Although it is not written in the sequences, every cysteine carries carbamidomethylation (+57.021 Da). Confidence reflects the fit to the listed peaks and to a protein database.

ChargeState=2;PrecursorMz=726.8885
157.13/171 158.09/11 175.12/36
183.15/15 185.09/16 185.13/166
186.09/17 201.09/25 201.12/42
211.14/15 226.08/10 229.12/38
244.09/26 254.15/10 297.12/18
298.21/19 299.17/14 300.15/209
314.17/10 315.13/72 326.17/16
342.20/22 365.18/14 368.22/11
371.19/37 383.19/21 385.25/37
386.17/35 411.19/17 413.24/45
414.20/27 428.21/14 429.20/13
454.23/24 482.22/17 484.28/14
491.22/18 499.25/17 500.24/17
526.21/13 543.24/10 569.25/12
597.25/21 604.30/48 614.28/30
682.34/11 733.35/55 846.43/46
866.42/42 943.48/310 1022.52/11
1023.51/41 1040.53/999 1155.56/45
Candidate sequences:
1. ALLDPPLELNSDR [99%]
Mods: none
Share of listed intensity explained: 72%
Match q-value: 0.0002
Precursor neutral mass: 1451.762 Da
Order not fixed by the main ion series: A1-L2, N10-D12
Explained peaks:
157.13/171[a2] 158.09/11[y1-NH3] 175.12/36[y1]
183.15/15[PL-CO internal] 185.09/16[n/a] 185.13/166[b2]
186.09/17[n/a] 201.09/25[n/a] 201.12/42[LD-CO internal]
211.14/15[PL internal] 226.08/10[n/a] 229.12/38[LD internal]
244.09/26[n/a] 254.15/10[n/a] 297.12/18[n/a]
298.21/19[b3] 299.17/14[n/a] 300.15/209[n/a]
314.17/10[n/a] 315.13/72[n/a] 326.17/16[LDP internal]
342.20/22[LLD internal] 365.18/14[n/a] 368.22/11[n/a]
371.19/37[n/a] 383.19/21[n/a] 385.25/37[a4]
386.17/35[n/a] 411.19/17[n/a] 413.24/45[b4]
414.20/27[n/a] 428.21/14[n/a] 429.20/13[n/a]
454.23/24[n/a] 482.22/17[n/a] 484.28/14[n/a]
491.22/18[y4] 499.25/17[n/a] 500.24/17[n/a]
526.21/13[n/a] 543.24/10[n/a] 569.25/12[n/a]
597.25/21[n/a] 604.30/48[y5] 614.28/30[n/a]
682.34/11[n/a] 733.35/55[y6] 846.43/46[y7]
866.42/42[n/a] 943.48/310[y8] 1022.52/11[y9-H2O]
1023.51/41[y9-NH3] 1040.53/999[y9] 1155.56/45[y10]

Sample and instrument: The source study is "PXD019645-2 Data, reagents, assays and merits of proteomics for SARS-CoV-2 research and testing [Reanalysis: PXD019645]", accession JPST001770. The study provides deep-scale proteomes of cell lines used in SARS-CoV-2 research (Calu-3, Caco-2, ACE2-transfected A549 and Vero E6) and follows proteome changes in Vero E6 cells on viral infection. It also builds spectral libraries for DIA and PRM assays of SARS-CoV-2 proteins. Cleaved with trypsin. Which instrument? Orbitrap Fusion Lumos.